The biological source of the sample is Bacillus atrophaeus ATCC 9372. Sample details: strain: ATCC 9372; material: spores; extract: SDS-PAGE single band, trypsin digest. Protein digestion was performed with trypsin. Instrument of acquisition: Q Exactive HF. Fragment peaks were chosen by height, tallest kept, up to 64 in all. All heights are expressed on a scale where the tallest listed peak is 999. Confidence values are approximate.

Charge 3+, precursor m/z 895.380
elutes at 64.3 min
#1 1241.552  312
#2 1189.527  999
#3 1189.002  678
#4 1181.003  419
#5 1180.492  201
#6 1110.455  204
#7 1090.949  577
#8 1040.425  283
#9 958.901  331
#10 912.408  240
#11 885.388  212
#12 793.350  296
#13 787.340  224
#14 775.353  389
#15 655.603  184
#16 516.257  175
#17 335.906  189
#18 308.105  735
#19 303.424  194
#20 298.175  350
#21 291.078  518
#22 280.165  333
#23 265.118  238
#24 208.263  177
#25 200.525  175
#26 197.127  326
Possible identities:
1. FC[+57.0215]PVTYMC[+57.0215]QNAANTNHNEQQEK (90%)
Formula: C110H166N34O39S3; Calculated mass: 2683.1214 Da; Bond coverage: 7 of 21; From protein: Inner membrane protein YgaP-like transmembrane domain-containing protein (BATR1942_00805, A0ABN3Z5C4); Order not shown by the fragments: F1-C2, P3-V4, M7-A12, N13-N15, N17-K22
Identified fragments: {"b2": 308.105, "y20^2+": 1189.002, "y18^2+": 1090.949, "y20-17^2+ iso1": 1181.003, "y6": 775.353, "int(PVT)": 298.175, "int(PVT-18)": 280.165, "y16^2+": 958.901, "int(PV)": 197.127, "y10": 1241.552, "y17^2+": 1040.425, "y7": 912.408, "int(TY)": 265.118, "y20-17^2+": 1180.492}